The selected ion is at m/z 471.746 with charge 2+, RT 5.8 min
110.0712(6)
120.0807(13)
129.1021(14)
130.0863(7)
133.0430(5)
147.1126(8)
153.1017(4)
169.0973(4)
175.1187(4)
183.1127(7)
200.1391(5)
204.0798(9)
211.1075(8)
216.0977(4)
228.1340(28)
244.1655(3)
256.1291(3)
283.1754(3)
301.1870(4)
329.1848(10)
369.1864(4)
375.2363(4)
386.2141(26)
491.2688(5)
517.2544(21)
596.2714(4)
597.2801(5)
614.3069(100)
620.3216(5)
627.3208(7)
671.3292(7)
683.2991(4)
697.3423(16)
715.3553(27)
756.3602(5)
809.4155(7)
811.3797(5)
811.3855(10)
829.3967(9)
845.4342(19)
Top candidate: LNTPMGPGR
Confidence: very strong, 99%
Modified residues: none; Molecular formula: C39H67N13O12S; Intensity explained: 40%; Cleavages seen: 6 of 8; Order not fixed by the main ion series: G6-G8
Assigned peaks: y1 (175.1187) | y4 (386.2141) | y5 (517.2544) | y7 (715.3553) | y8 (829.3967) | b2 (228.1340) | b3 (329.1848) | y4-NH3 (369.1864) | y7-H2O (697.3423) | y8-H2O (811.3855) | b2-NH3 (211.1075) | a2 (200.1391) | a3 (301.1870) | internal NT (216.0977)
Further peaks fit a co-eluting peptide: GAKPHFITSSVEHDSIR, 4+, precursor 471.00. Ions: y3 (375.2363) | b5 (491.2688) | y5 (627.3208) | y6 (756.3602)

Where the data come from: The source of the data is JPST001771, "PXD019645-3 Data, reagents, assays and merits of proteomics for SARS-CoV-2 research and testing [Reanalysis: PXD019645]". Peptides were generated by digestion with trypsin. MS used: Orbitrap Fusion Lumos.